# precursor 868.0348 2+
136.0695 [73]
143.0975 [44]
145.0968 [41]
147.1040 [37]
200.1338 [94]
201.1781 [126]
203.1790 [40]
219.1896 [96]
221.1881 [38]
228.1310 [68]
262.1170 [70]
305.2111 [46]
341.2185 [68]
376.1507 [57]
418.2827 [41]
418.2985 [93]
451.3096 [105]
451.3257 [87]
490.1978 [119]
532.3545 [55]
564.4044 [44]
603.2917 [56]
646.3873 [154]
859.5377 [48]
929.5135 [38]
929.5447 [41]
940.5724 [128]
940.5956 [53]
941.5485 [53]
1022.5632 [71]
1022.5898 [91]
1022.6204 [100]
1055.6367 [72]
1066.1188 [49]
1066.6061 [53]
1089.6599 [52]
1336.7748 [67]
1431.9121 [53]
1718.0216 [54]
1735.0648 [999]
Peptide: (+304.21)-LNNPWLELK(+304.21) (90%)
Explained intensity: 14% | Bond coverage: 5 of 8
What each peak is: 646.3873 [b3] | 418.2985 [b1] | 451.3257 [y1] | 1089.6599 [y6] | 305.2111 [cleaved tag] | 564.4044 [y2] | 929.5135 [b5]

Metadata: The specimen is from Arachis hypogaea. Conditions of this sample: run type: fraction series; material: shell; extract: high-pH reversed-phase peptide fraction; itraq channels: mixed treatment conditions. Digested with trypsin. Instrument: TripleTOF 5600.